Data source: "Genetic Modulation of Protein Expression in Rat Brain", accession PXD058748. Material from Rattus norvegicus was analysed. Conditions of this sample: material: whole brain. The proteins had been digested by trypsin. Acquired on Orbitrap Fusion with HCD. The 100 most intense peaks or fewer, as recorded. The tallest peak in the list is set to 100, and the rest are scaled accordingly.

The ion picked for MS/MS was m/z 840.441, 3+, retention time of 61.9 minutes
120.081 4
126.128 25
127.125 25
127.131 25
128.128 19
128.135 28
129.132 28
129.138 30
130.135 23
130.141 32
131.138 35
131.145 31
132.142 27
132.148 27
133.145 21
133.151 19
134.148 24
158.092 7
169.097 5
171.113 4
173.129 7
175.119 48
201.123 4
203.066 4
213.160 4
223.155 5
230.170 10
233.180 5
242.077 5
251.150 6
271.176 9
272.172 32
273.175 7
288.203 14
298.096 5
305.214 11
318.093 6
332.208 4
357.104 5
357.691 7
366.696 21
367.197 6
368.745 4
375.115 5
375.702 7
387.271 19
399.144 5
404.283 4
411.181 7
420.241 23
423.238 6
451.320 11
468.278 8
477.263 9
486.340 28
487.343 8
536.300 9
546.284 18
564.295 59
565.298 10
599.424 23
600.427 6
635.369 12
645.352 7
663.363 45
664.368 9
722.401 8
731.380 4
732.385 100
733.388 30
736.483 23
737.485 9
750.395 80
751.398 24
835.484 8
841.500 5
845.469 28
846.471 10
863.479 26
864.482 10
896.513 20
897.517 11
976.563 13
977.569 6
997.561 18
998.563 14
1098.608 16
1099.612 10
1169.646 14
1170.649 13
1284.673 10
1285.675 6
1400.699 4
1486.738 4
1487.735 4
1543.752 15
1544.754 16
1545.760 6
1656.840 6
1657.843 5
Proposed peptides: {"[TMTpro]-DGSVSILGSDDATTC[Carbamidomethyl]HIVVLR": 0.99}
PTMs: a TMTpro tag on the N-terminus and carbamidomethylation on C15 | Chemical formula: C100[13C]7H180N28[15N]2O37S | Monoisotopic mass: 2518.3022 Da | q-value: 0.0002 | Observed mass: 2518.301 Da
Assignments:
126.128  tag reporter
127.125  tag reporter
127.131  tag reporter
128.128  tag reporter
128.135  tag reporter
129.132  tag reporter
129.138  tag reporter
130.135  tag reporter
130.141  tag reporter
131.138  tag reporter
131.145  tag reporter
132.142  tag reporter
132.148  tag reporter
133.145  tag reporter
133.151  tag reporter
134.148  tag reporter
158.092  y1-NH3
171.113  internal LG
173.129  internal SI-CO
175.119  y1
201.123  internal SI
203.066  internal SD
213.160  internal IV
223.155  internal HI-CO
251.150  internal HI
271.176  y2-NH3
288.203  y2
298.096  internal C[Carbamidomethyl]H
305.214  whole tag
318.093  internal SDD
368.745  y6++
375.115  internal GSDD
387.271  y3
399.144  internal TC[Carbamidomethyl]H
411.181  internal C[Carbamidomethyl]HI
420.241  b1
477.263  b2
486.340  y4
487.343  y4 13C
536.300  a3
546.284  b3-H2O
564.295  b3
565.298  b3 13C
599.424  y5
600.427  y5 13C
635.369  a4
645.352  b4-H2O
663.363  b4
664.368  b4 13C
722.401  a5
732.385  b5-H2O
733.388  b5-H2O 13C
736.483  y6
737.485  y6 13C
750.395  b5
751.398  b5 13C
835.484  a6
845.469  b6-H2O
846.471  b6-H2O 13C
863.479  b6
864.482  b6 13C
896.513  y7
897.517  y7 13C
976.563  b7
977.569  b7 13C
997.561  y8
998.563  y8 13C
1098.608  y9
1099.612  y9 13C
1169.646  y10
1170.649  y10 13C
1284.673  y11
1285.675  y11 13C
1486.738  y13
1487.735  y13 13C
1543.752  y14
1544.754  y14 13C
1545.760  y14 13C2
1656.840  y15
1657.843  y15 13C